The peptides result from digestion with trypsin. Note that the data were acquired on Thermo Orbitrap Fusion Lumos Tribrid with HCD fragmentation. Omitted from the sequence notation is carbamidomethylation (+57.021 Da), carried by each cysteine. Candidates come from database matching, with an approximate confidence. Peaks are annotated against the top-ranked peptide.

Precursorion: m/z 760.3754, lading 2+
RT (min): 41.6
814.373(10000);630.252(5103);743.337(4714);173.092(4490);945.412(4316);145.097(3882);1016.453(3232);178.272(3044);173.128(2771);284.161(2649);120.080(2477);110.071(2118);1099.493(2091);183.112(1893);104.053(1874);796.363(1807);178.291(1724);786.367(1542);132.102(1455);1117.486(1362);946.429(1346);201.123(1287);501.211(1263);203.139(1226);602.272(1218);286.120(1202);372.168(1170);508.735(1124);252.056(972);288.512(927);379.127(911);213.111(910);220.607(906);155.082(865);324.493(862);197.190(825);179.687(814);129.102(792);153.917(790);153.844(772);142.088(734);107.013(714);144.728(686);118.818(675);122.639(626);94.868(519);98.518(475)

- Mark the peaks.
  132.102  y1
203.139  y2
372.168  b3
501.211  b4
630.252  b5
743.337  b6
814.373  b7
945.412  b8
1016.453  b9
508.735  b9++
796.363  b7-H2O
1099.493  b10-H2O
145.097  AT-CO internal
155.082  AT-H2O internal
173.092  AT internal
173.128  TV-CO internal
183.112  TV-H2O internal
201.123  TV internal
104.053  M immonium
110.071  H immonium
120.080  F immonium

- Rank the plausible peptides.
  1. FSHEEIAMATVTAL, firm, 99%